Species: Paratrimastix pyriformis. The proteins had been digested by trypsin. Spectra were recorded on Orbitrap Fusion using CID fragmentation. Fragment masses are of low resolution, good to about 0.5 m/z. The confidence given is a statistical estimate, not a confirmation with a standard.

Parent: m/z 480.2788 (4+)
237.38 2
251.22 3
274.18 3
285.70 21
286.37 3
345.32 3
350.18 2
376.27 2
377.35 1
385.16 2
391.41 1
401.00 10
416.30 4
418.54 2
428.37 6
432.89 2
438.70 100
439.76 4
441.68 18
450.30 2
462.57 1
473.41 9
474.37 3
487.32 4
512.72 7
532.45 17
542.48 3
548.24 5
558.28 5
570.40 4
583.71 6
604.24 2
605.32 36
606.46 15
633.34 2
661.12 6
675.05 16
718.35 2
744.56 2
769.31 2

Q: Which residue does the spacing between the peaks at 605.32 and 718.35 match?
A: The match is leucine or isoleucine (L/I): gap 113.03, residue mass 113.08.

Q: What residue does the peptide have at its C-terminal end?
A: Lysine, symbol K.

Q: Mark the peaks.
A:
y2 +PK[TMT6plex]	473.41
y3 +P	570.40
y3²⁺	285.70
y7²⁺	532.45
y8³⁺ +H	401.00
y9³⁺ +I	438.70
b3 +[TMT6plex]-FID	605.32
b4 +I	718.35
b5²⁺ +H	428.37
b7²⁺ +VE	542.48
b9²⁺ +QH	675.05
y2+i	474.37

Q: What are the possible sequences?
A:
1) [TMT6plex]-FIDIHVEQHPPK[TMT6plex], 0.99

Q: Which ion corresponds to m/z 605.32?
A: The peak at m/z 605.32 is b3: the first 3 residues (FID), charge 1+.

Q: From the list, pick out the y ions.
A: y2, y3, y7, y8 and y9.

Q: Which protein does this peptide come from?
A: Sam50 (M4QSX0), residues 65 to 76; the same sequence is also encoded elsewhere (other genes: 1).